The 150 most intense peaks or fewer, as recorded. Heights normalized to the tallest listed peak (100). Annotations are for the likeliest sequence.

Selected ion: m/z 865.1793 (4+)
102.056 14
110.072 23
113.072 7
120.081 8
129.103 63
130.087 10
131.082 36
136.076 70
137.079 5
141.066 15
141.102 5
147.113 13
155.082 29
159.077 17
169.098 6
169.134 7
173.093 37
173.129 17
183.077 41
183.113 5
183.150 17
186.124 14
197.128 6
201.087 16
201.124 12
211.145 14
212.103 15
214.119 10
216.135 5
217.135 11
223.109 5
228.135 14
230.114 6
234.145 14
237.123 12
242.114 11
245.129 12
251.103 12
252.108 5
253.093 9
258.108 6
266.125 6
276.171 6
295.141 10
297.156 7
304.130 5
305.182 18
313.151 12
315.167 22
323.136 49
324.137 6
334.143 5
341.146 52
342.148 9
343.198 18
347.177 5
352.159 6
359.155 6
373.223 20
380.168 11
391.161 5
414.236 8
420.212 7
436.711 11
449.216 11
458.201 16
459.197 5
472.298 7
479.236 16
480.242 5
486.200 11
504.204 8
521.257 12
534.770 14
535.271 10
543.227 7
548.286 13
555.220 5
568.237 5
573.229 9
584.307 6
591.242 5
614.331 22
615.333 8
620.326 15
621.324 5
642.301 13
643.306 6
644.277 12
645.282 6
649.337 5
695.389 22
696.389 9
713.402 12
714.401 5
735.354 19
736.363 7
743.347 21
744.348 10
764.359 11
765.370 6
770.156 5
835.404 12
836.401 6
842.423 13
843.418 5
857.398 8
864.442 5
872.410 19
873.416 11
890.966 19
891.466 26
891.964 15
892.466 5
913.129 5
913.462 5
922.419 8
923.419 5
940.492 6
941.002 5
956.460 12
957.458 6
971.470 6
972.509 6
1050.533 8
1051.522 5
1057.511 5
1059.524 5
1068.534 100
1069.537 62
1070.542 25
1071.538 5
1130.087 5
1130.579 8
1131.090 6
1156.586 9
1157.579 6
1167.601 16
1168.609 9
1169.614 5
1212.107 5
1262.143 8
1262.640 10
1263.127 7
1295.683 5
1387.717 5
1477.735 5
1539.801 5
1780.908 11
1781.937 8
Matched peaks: a1 at 102.056, imm H at 110.072, imm F at 120.081, y1-H2O at 129.103, y1-NH3 at 130.087, internal GT-CO at 131.082, imm Y at 136.076, imm Y isotope at 137.079, internal GT-H2O at 141.066, y1 at 147.113, internal PG at 155.082, internal GT at 159.077, internal VP-CO at 169.134, a2 at 173.093, internal SL-CO at 173.129, b2-H2O at 183.077, internal SL-H2O at 183.113, internal NV-CO at 186.124, internal VP at 197.128, b2 at 201.087, internal SL at 201.124, internal NV at 214.119, y2-H2O at 216.135, internal PF-CO at 217.135, internal YS-CO at 223.109, internal LN at 228.135, a3 at 230.114, y2 at 234.145, internal PGS at 242.114, internal PF at 245.129, internal YS at 251.103, internal GGH at 252.108, internal HD at 253.093, b3 at 258.108, internal HQ at 266.125, internal FK at 276.171, internal SLN-H2O at 297.156, y3 at 305.182, internal SLN at 315.167, b4-H2O at 341.146, b4-H2O isotope at 342.148, internal VHD at 352.159, b4 at 359.155, internal PFK at 373.223, internal GGHQ at 380.168, internal SLNV at 414.236, y4 at 420.212, y8++ at 436.711, internal PVHD at 449.216, b5-H2O at 504.204, y5 at 521.257, y10++ at 534.770, y10++ isotope at 535.271, internal PVHDV at 548.286, y11++ at 584.307, b6-H2O at 591.242, internal PGSPFK at 614.331, internal PGSPFK isotope at 615.333, y6 at 620.326, y6 isotope at 621.324, y7 at 735.354, y7 isotope at 736.363, y8 at 872.410, y8 isotope at 873.416, y17++ at 890.966, y17++ isotope at 891.466, y17++ 2nd isotope at 891.964, y17++ 3rd isotope at 892.466, y18++ at 940.492, y18++ isotope at 941.002, y9 at 971.470, y10-H2O at 1050.533, y10 at 1068.534, y10 isotope at 1069.537, y10 2nd isotope at 1070.542, y10 3rd isotope at 1071.538, y22++ at 1130.087, y22++ isotope at 1130.579, y22++ 2nd isotope at 1131.090, y11 at 1167.601, y11 isotope at 1168.609, y11 2nd isotope at 1169.614, y24++ at 1262.143, y24++ isotope at 1262.640, y12 at 1295.683, y14 at 1539.801, y17 at 1780.908
What it could be:
- EAGTYSLNVTYGGHQVPGSPFKVPVHDVTDASK | secure, 99%
Chemical formula: C154H233N41O50
Precursor error: -2.0 ppm
Explained intensity: 69%
Backbone bonds with an ion: 20 of 32
Protein match: Filamin-A (FLNA, P21333)
Protein's organism: Homo sapiens

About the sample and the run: The sample originates from Homo sapiens. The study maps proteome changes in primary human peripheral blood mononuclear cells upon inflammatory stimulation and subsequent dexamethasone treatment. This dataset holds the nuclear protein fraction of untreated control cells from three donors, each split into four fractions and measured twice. Nuclear protein extracts of untreated PBMCs, split into four fractions, digested and analysed by LC-MS/MS on a Q Exactive high-resolution mass spectrometer. The data were collected using HCD fragmentation.